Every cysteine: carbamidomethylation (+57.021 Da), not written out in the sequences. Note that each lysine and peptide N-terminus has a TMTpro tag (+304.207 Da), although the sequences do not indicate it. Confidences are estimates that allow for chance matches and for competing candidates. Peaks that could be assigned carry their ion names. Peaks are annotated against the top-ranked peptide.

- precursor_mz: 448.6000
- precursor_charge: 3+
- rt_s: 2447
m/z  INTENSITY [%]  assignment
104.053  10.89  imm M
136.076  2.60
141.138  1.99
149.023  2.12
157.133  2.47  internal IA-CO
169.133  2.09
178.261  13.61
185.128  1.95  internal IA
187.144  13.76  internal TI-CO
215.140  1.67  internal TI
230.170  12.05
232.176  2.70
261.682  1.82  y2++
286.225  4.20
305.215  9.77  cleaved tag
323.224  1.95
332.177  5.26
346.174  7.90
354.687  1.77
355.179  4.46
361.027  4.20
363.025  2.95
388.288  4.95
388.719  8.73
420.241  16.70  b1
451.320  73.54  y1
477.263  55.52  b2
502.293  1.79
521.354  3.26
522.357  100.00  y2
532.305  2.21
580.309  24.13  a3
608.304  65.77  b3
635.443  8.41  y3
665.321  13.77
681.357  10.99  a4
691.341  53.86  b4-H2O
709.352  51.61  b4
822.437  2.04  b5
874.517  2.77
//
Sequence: DGMTIAK - almost certain, 99%
Modifications: only the fixed ones
Chemical formula: C46[13C]14H104N10[15N]4O17S
Precursor mass error: +0.4 ppm
Protein: Aldehyde dehydrogenase, mitochondrial (Aldh2, P47738)
Organism: Mus musculus
Residues the ladder does not order: none

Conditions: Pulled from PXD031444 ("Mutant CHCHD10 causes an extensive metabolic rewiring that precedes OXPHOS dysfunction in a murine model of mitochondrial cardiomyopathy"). Sample from Mus musculus. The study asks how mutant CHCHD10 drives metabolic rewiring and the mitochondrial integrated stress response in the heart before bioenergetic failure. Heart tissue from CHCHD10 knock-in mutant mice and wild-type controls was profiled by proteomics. Recorded for this sample: material: heart. Enzyme used for proteolysis: trypsin. Which instrument and fragmentation? Orbitrap Fusion Lumos and HCD.